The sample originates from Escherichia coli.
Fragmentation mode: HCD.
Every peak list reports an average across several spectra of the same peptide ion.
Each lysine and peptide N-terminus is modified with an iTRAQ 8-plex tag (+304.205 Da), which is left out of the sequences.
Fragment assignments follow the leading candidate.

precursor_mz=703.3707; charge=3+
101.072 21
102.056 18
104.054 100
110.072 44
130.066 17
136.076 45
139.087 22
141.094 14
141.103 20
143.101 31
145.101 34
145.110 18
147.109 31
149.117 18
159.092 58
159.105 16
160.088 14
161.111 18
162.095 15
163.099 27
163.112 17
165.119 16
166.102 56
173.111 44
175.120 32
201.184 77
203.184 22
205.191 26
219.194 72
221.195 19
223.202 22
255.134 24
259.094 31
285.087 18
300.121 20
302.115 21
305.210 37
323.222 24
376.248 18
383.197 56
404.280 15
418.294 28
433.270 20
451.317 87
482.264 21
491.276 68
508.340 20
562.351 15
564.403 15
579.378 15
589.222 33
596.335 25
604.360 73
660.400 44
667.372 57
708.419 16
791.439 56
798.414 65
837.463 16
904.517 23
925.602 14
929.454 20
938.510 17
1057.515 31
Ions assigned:
451.317,y1
579.378,y2
708.419,y3
837.463,y4
938.510,y5
433.270,b2
596.335,b3
667.372,b4
798.414,b5
929.454,b6
1057.515,b8
562.351,y2-17
101.072,immonium Q
102.056,immonium E
104.054,immonium M
136.076,immonium Y
305.210,intact tag
Proposed sequence: GAYAMMAGLTEEQK
How sure: very high
Theoretical neutral mass: 2107.0903 Da; Share of listed intensity explained: 30%; Bond coverage: 11 of 13; Order not fixed by the main ion series: G1-A2, A7-G8